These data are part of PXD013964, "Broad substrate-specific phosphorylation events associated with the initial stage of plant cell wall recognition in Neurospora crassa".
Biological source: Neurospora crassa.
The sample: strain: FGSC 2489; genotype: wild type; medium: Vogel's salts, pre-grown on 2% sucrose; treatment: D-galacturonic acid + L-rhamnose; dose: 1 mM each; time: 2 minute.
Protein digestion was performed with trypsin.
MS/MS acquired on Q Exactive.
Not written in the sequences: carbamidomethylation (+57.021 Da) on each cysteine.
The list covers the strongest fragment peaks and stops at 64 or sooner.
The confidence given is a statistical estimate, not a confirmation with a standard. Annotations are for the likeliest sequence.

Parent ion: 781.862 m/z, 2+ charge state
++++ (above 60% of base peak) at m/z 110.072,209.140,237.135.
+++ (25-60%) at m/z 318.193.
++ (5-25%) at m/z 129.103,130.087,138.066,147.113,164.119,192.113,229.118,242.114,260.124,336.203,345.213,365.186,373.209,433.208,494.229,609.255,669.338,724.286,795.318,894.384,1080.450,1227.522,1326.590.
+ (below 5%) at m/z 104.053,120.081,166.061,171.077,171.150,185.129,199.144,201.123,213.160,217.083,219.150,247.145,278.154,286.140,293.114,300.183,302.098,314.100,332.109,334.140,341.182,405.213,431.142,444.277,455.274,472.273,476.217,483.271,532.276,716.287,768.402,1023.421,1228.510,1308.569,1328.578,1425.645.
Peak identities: 147.113 y1; 278.154 y2; 365.186 y3; 494.229 y4; 609.255 y5; 724.286 y6; 795.318 y7; 894.384 y8; 1023.421 y9; 1080.450 y10; 1227.522 y11; 1326.590 y12; 1425.645 y13; 237.135 b2; 336.203 b3; 483.271 b4; 669.338 b6; 768.402 b7; 129.103 y1-H2O; 130.087 y1-NH3; 476.217 y4-H2O; 1308.569 y12-H2O; 318.193 b3-H2O; 209.140 a2; 455.274 a4; 171.150 internal-VV-CO; 199.144 internal-VV; 201.123 internal-EV-CO; 217.083 internal-ES; 219.150 internal-VF-CO; 229.118 internal-EV; 247.145 internal-VF; 286.140 internal-GEV; 302.098 internal-ADD; 314.100 internal-DES-H2O; 332.109 internal-DES; 334.140 internal-FGE; 431.142 internal-ADDE; 433.208 internal-VFGE; 104.053 imm M; 110.072 imm H; 120.081 imm F
First choice: HVVFGEVADDESMK
ID confidence: 0.99
Could also be: none
Mods: none
Calculated monoisotopic mass: 1561.7083 Da
Intensity explained: 83%
Bonds covered: 13 of 13
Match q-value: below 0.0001
Taxon: Neurospora crassa
Order not fixed by the main ion series: none